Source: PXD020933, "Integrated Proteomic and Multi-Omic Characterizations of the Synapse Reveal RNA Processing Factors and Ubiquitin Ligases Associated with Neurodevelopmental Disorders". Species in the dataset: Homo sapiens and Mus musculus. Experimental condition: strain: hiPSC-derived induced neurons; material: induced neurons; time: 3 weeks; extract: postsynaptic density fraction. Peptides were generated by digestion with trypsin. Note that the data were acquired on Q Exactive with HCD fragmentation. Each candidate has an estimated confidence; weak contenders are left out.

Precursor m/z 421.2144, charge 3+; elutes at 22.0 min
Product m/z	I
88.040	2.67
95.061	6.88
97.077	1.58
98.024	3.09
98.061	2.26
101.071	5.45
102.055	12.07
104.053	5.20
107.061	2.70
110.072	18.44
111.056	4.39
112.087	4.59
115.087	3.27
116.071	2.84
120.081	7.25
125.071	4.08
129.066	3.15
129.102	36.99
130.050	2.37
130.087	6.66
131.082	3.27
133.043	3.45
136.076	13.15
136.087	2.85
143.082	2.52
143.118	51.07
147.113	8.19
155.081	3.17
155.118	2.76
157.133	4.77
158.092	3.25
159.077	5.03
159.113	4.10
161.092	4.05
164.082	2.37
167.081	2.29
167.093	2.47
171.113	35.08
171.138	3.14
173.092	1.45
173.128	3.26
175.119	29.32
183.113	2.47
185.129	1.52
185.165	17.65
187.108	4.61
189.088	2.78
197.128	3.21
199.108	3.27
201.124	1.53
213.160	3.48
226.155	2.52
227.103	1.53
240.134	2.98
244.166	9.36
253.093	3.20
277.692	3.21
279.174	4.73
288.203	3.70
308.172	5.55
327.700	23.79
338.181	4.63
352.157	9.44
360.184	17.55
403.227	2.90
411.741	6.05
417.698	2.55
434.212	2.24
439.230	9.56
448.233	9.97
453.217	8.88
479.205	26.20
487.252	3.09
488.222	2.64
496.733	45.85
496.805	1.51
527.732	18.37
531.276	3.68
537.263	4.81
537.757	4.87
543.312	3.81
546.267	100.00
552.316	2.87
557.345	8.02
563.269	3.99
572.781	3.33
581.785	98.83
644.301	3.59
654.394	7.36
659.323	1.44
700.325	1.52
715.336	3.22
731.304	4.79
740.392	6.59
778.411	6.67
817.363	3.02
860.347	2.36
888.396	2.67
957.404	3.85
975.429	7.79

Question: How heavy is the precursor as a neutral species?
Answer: Multiplying (m/z − 1.00728) by 3 gives a neutral mass of 1260.621 Da.

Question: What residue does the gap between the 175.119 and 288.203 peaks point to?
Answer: Spacing 113.084 -> leucine or isoleucine (L/I), residue mass 113.084.

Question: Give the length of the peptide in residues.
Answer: 11 residues long.

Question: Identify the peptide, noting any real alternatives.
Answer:
* VAVSADRDC[Carbamidomethyl]IR, almost certain

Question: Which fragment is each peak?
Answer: 175.119 y_1, 288.203 y_2, 448.233 y_3, 360.184 y_5++, 417.698 y_6++, 453.217 y_7++, 496.733 y_8++, 546.267 y_9++, 581.785 y_10++, 171.113 b_2, 158.092 y_1-NH3, 817.363 y_6-NH3, 888.396 y_7-NH3, 975.429 y_8-NH3, 488.222 y_8-NH3++, 537.263 y_9-H2O++, 537.757 y_9-NH3++, 572.781 y_10-H2O++, 957.404 b_9-NH3, 479.205 b_9-NH3++, 143.118 a_2, 131.082 internal-SA-CO, 159.077 internal-SA, 159.113 internal-VS-CO, 187.108 internal-VS, 88.040 Imm-D, 112.087 Imm-R-NH3, 133.043 Imm-C(cam)

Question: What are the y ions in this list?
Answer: y1, y2, y3, y5, y6, y7, y8, y9 and y10.

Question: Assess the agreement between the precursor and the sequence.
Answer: The theoretical m/z is 421.2154, which gives an error of -2.5 ppm.